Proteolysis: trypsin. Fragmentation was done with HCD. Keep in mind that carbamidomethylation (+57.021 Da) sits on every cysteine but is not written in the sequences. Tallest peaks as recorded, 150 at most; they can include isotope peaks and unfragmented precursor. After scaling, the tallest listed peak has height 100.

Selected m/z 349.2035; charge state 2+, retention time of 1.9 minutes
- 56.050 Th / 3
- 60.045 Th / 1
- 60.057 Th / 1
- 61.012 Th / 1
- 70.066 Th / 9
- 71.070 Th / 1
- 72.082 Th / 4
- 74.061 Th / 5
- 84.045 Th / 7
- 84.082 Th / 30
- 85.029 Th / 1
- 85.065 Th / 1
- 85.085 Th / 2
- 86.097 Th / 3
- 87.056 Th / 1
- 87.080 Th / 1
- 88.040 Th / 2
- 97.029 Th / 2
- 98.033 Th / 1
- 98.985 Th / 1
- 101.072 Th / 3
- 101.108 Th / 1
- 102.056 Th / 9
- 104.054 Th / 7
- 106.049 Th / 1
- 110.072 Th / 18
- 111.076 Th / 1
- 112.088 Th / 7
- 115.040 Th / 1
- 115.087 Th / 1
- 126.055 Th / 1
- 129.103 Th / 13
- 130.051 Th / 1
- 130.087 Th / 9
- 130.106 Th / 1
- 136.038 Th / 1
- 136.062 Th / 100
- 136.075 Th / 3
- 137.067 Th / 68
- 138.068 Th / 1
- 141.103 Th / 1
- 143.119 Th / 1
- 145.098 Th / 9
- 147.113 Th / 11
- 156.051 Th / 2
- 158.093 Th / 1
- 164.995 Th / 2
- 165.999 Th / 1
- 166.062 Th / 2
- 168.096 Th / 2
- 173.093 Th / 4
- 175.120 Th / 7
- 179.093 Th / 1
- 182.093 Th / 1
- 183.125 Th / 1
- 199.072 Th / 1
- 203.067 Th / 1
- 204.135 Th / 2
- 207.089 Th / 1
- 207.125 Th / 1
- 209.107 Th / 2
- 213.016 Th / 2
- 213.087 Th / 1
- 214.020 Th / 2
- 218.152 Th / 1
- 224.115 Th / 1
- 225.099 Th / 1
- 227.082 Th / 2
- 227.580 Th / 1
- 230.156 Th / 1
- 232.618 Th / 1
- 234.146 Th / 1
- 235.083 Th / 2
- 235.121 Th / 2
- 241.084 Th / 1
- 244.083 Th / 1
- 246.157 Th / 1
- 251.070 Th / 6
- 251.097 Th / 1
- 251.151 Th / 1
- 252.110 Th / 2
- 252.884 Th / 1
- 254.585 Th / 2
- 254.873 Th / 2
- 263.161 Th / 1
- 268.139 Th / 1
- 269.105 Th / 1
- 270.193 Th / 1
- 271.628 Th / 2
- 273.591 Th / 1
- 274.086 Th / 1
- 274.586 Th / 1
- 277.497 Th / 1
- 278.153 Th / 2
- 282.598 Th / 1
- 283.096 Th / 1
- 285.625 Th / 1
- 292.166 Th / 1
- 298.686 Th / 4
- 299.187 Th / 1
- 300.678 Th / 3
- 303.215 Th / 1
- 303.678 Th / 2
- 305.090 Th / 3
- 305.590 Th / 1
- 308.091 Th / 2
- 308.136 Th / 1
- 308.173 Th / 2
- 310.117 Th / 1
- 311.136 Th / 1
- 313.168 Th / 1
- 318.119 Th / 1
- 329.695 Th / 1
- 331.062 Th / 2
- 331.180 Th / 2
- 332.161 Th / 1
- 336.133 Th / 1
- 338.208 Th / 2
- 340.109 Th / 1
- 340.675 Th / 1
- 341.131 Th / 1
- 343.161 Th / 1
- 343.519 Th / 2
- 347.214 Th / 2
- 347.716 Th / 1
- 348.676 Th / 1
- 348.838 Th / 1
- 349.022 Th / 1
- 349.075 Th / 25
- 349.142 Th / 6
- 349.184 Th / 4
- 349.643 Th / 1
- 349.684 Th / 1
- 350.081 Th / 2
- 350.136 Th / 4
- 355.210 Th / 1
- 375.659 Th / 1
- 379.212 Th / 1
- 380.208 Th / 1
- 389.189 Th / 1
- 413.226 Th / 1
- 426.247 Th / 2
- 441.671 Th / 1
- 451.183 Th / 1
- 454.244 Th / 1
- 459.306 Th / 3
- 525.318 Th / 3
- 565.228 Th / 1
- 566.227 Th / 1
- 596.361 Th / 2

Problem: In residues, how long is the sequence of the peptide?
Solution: 7 residues long.

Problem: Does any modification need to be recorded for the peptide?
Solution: No, there is none to report.

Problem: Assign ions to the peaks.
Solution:
ion	m/z
y1 +K	147.113
y2 +A	218.152
y3 +H	355.210
y4 +A	426.247
y5 +V	525.318
y5 2+	263.161
y6 +A	596.361
b2 +TA	173.093
y1-H2O	129.103
y1-NH3	130.087
a1	74.061
a2	145.098
imm(V)	72.082
imm(K-NH3)	84.082
imm(K)	101.108
imm(H)	110.072
imm(K-NH3) iso1	85.085
imm(H) iso1	111.076
y1-H2O iso1	130.106

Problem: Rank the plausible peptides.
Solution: TAVAHAK, 0.98

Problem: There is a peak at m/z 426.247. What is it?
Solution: m/z 426.247, ion y4, the last 4 residues (AHAK), charge 1+.

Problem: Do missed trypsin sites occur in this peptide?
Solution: Missed cleavages: none.

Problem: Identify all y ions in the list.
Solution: y1, y2, y3, y4, y5 and y6.